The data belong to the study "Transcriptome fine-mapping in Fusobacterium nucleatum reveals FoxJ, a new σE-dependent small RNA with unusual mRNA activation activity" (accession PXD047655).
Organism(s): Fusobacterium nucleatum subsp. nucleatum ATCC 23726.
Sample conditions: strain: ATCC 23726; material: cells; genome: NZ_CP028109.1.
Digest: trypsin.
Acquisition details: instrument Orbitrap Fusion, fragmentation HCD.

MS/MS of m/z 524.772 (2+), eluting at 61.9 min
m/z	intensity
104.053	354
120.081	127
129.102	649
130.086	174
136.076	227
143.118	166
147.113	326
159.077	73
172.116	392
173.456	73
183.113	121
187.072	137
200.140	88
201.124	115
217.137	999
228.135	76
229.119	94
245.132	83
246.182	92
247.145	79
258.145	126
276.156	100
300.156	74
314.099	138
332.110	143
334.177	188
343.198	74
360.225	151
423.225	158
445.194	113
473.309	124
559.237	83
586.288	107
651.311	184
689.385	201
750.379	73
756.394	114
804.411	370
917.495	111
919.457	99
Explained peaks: 104.05 imm. M | 129.10 y1-H2O | 130.09 y1-NH3 | 147.11 y1 | 200.14 internal LN-CO | 201.12 internal LD-CO | 217.14 a2 | 228.14 internal LN | 229.12 internal LD | 245.13 b2 | 246.18 y2 | 314.10 internal DSE-H2O | 332.11 internal DSE | 343.20 y3-NH3 | 360.23 y3 | 445.19 internal LDSE | 473.31 y4 | 689.39 y6 | 804.41 y7 | 917.50 y8
Peptide: MLDSELNVK
Confidence: 0.99
Other possibilities: nothing close
Formula: C44H77N11O16S
Calculated monoisotopic mass: 1047.5270 Da
Cleavages seen: 7 of 8
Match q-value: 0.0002
Species: Fusobacterium nucleatum
Neutral mass: 1047.529 Da
Residues the ladder does not order: S4-E5
Another precursor seems to contribute: KYGIYFEK [z=2] - 276.16 y2 | 423.23 y3 | 586.29 y4 | 756.39 y6 | 919.46 y7